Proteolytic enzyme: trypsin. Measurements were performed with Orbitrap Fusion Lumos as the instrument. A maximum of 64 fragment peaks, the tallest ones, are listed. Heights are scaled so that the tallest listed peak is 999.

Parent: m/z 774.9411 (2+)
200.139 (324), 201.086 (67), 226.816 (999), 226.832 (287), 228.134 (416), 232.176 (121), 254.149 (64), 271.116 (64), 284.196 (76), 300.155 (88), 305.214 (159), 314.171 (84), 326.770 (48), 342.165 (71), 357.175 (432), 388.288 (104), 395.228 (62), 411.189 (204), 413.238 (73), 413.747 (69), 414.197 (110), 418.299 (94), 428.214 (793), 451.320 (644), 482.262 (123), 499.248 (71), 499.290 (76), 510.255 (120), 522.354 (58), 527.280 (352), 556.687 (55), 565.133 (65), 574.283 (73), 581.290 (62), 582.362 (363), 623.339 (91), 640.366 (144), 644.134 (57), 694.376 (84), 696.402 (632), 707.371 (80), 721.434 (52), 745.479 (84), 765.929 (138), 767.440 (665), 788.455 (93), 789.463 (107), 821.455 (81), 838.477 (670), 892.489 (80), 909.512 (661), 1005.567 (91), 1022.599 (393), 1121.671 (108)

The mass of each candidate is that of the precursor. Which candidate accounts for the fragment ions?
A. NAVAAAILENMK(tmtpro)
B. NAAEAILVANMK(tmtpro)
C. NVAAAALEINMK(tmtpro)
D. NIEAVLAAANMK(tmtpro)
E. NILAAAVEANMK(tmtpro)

Chosen: D (NIEAVLAAANMK(tmtpro)).

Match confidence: 0.99
Peak identities:
y1: 451.32
y2: 582.36
y3: 696.40
y4: 767.44
y5: 838.48
y6: 909.51
y7: 1022.60
y8: 1121.67
b2: 228.13
b3: 357.18
b4: 428.21
b5: 527.28
b6: 640.37
y5-NH3: 821.46
y6-NH3: 892.49
y7-NH3: 1005.57
b4-NH3: 411.19
b5-NH3: 510.26
b6-NH3: 623.34
b7-NH3: 694.38
a2: 200.14
a5: 499.29
p-H2O^2+: 765.93
int(EA): 201.09
int(AVL): 284.20
int(EAV): 300.16
int(IEA): 314.17
int(IEAV): 413.24
cleaved tag: 305.21